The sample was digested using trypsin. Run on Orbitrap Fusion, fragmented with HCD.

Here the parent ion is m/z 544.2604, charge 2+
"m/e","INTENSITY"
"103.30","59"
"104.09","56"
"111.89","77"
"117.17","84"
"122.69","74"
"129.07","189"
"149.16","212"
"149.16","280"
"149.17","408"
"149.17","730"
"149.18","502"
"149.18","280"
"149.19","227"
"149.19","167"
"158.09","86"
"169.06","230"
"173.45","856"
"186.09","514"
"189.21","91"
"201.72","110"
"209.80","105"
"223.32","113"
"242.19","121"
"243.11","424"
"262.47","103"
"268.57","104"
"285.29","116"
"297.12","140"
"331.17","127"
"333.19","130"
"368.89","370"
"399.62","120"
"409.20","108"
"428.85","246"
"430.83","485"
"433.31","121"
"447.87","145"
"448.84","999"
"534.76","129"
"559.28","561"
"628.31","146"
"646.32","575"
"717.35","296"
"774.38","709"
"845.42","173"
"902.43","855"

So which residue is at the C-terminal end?
That is arginine (R).

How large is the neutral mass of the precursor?
1086.506 Da [(m/z − 1.00728) × 2].

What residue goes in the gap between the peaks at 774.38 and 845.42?
The peaks are 71.04 apart, matching alanine (A) with residue mass 71.04.

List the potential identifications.
GQGAGASPETGR [99%]

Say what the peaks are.
158.09 [a(2)+] | 169.06 [b(2)-NH3+] | 186.09 [b(2)+] | 243.11 [b(3)+] | 297.12 [b(4)-NH3+] | 333.19 [y(3)+] | 559.28 [y(5)+] | 628.31 [y(6)-H2O+] | 646.32 [y(6)+] | 717.35 [y(7)+] | 774.38 [y(8)+] | 845.42 [y(9)+] | 902.43 [y(10)+]